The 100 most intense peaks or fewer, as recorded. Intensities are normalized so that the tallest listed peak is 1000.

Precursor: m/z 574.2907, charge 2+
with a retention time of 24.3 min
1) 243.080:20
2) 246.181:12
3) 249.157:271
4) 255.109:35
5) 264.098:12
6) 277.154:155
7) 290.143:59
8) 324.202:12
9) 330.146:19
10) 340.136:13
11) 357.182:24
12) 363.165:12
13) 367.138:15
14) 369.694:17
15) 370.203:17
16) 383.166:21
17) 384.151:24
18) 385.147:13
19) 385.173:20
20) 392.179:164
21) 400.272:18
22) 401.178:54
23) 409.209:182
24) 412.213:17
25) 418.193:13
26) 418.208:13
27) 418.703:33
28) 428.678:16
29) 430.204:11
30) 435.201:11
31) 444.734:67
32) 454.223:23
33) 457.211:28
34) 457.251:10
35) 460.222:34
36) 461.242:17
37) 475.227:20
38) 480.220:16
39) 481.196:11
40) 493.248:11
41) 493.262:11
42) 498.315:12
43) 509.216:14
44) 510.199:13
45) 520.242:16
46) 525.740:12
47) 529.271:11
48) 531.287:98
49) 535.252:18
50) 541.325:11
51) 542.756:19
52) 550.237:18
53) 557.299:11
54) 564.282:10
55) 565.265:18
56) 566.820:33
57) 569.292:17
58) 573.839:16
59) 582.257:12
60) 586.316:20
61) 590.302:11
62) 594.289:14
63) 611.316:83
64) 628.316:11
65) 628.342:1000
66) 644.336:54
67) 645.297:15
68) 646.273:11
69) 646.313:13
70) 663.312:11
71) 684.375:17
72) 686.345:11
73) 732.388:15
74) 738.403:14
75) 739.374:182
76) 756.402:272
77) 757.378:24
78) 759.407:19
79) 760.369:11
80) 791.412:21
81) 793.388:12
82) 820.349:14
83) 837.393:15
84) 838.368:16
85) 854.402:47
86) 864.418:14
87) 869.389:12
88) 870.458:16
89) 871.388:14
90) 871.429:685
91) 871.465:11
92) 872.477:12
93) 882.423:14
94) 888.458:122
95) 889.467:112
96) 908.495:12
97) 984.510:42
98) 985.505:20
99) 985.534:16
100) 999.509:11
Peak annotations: 249.157 = a2; 277.154 = b2; 290.143 = y2; 369.694 = y6-18(2+); 392.179 = b3; 401.178 = y3-17; 418.208 = y3; 520.242 = b4; 531.287 = y4; 611.316 = y5-17; 628.342 = y5; 738.403 = y6-18; 739.374 = y6-17; 756.402 = y6; 854.402 = y7-17; 871.429 = y7; 984.510 = y8; 985.505 = y8 13C
Peptide call: YIDQPLQDR
Reliability: 99%
Modifications: none
Error: -0.1 ppm
Explained intensity: 64%
Cleavages seen: 7 of 8
Species: Caulobacter vibrioides
Precursor neutral mass: 1146.567 Da
Order taken from the database: D8-R9

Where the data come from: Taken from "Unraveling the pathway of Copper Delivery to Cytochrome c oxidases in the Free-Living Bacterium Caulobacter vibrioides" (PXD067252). The sample material stems from Caulobacter vibrioides NA1000. The sample: strain: NA1000; material: whole cells. Peptides were produced with trypsin as the protease. MS instrument: timsTOF Pro.